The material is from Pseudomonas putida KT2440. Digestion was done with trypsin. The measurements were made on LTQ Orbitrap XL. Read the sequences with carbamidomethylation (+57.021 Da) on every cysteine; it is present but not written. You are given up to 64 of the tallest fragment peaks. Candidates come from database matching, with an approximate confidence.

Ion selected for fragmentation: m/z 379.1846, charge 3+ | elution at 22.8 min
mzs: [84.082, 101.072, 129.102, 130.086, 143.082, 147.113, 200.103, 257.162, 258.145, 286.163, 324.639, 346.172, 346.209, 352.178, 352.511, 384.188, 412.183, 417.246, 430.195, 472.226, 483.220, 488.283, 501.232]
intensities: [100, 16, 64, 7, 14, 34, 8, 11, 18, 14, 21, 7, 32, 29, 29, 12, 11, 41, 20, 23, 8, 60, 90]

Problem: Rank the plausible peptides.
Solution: KADDAM[+15.9949]AAAQK (confidence 99%)

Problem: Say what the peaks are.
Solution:
84.082 → immonium K-17
101.072 → immonium Q
129.102 → y1-18
130.086 → y1-17
143.082 → int AA
147.113 → y1
200.103 → int AQ
257.162 → y2-18
258.145 → y2-17
324.639 → b6^2+
346.209 → y3
412.183 → b4-18
417.246 → y4
430.195 → b4
483.220 → b5-18
488.283 → y5
501.232 → b5

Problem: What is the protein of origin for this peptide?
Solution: Major outer membrane lipoprotein (oprI, Q88KG8), residues 51 to 61.